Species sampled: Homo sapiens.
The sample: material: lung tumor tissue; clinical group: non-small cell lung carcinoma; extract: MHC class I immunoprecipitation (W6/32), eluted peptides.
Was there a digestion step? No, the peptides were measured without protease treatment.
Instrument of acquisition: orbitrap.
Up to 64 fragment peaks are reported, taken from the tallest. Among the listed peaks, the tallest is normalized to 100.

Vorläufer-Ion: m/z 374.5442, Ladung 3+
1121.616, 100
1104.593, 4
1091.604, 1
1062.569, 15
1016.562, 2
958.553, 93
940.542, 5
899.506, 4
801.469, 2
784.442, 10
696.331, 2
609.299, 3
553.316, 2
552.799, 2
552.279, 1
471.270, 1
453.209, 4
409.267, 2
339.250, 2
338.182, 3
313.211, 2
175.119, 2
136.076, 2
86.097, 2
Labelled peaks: 86.097 immonium L/I, 136.076 immonium Y, 313.211 b2, 338.182 y2, 409.267 b3-NH3, 453.209 y3, 552.279 y4, 553.316 b5-NH3, 609.299 y5, 696.331 y6, 784.442 b7, 940.542 b8, 1121.616 precursor
Leading candidate: RRISGVDRY, probability 0.90
Formula: C47H80N18O14
Error: +0.6 ppm
Intensity explained: 52%
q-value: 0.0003
Source protein: NADH dehydrogenase [ubiquinone] 1 alpha subcomplex subunit 1 (NDUFA1, O15239)
Organism: Homo sapiens